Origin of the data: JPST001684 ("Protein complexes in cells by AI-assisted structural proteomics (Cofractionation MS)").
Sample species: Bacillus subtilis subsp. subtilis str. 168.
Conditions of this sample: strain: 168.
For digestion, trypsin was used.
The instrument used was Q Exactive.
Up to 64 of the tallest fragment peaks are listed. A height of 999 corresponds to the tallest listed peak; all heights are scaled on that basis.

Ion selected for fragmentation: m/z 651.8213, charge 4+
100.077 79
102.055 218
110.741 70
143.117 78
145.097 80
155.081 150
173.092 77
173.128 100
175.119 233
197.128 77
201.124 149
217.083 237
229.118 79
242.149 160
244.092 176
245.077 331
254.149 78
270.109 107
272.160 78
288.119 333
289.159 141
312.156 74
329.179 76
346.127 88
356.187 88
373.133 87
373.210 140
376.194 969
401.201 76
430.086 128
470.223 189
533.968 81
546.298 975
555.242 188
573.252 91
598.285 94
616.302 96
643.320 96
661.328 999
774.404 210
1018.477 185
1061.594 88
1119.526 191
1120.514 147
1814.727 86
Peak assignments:
y1+ 175.119
y2+ 289.159
y3+ 376.194
y5+ 546.298
y6+ 661.328
y7+ 774.404
y9+ 1018.477
y10+ 1119.526
b2+ 173.092
b3+ 288.119
b4+ 401.201
y6-H2O+ 643.320
b2-H2O+ 155.081
b3-H2O+ 270.109
b6-H2O+ 598.285
a2+ 145.097
a4+ 373.210
SI-CO internal 173.128
SI internal 201.124
TD internal 217.083
DL internal 229.118
LQ internal 242.149
QD internal 244.092
DE internal 245.077
ISA-H2O internal 254.149
ISA internal 272.160
LQS internal 329.179
TDE internal 346.127
QDE internal 373.133
immonium E 102.055
Sequences that fit:
1. ATDLQSIQDEISALTDEIDGISNR - 99%
Molecular formula: C107H178N30O45
Monoisotopic mass: 2603.2562 Da
Error: -0.1 ppm
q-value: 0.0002
Measured neutral mass: 2603.256 Da